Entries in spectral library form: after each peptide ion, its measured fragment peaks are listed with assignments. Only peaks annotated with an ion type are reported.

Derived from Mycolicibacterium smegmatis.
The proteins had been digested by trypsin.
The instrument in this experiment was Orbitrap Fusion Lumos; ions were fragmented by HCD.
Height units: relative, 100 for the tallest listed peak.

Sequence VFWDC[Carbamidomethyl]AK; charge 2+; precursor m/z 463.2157
120.080	76 (F immonium)
129.102	8 (y1-H2O)
133.042	3 (C(cam) immonium)
159.091	18 (W immonium)
218.149	4 (y2)
219.148	100 (a2)
247.143	16 (b2)
302.112	4 (int(WD))
331.632	6 (y5-NH3^2+)
334.155	4 (int(FW))
378.180	29 (y3)
493.205	27 (y4)
533.179	4 (int(WDC[Carbamidomethyl]A))
662.259	5 (y5-NH3)
679.284	88 (y5)
826.352	22 (y6)
Reliability: 99%

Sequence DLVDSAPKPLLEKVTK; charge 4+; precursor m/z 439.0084
169.096	10 (int(AP))
187.107	10 (int(VD-CO))
201.122	100 (a2)
215.101	10 (int(VD))
226.154	32 (int(PK))
229.117	11 (b2)
248.159	6 (y2)
302.132	3 (int(VDS))
347.226	5 (y3)
464.296	13 (y8^2+)
475.947	8 (y13^3+)
508.969	6 (y14^3+)
528.343	5 (y9^2+)
576.869	32 (y10^2+)
581.362	4 (int(PLLEK))
604.365	6 (y5)
612.386	7 (y11^2+)
655.904	24 (y12^2+)
704.411	7 (y13-H2O^2+)
713.417	35 (y13^2+)
717.445	7 (y6)
830.530	5 (y7)
927.585	37 (y8)
Reliability: 99%

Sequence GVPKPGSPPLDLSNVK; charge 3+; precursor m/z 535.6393
147.113	21 (y1)
157.097	50 (b2)
226.154	30 (a3)
242.113	22 (int(PGS))
467.260	58 (int(PKPGS))
483.606	25 (y14^3+)
483.942	33 (y14^3+ M+1)
491.780	100 (y9^2+)
560.336	27 (y5)
564.313	37 (int(PKPGSP))
612.333	46 (y12^2+)
623.345	25 (b7)
675.364	89 (y6)
724.908	37 (y14^2+)
788.449	37 (y7)
885.502	81 (y8)
982.555	38 (y9)
1223.655	37 (y12)
Reliability: 99%

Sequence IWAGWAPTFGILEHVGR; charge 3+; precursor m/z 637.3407
159.091	35 (W immonium)
244.107	12 (int(GW))
258.122	10 (int(WA))
272.175	42 (a2)
300.169	45 (b2)
315.144	41 (int(WAG))
331.209	8 (y3)
371.208	7 (b3)
386.181	21 (int(AGWA))
403.196	7 (int(PTFG))
440.753	6 (y8^2+)
468.266	21 (y4)
514.285	12 (y9^2+)
516.280	10 (int(PTFGI))
564.813	6 (y10^2+)
597.307	24 (y5)
604.328	7 (y11-H2O^2+)
613.335	100 (y11^2+)
648.854	40 (y12^2+)
710.391	35 (y6)
805.921	22 (y15^2+)
823.474	9 (y7)
880.496	44 (y8)
1027.563	26 (y9)
1128.611	15 (y10)
1225.661	85 (y11)
Reliability: 99%

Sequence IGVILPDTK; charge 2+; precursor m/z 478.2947
129.102	100 (y1-H2O)
147.112	19 (y1)
171.112	28 (b2)
248.160	35 (y2)
270.180	25 (b3)
314.133	9 (int(PDT))
460.239	56 (y4)
573.322	24 (y5)
686.405	29 (y6)
785.471	5 (y7)
842.494	28 (y8)
Reliability: 99%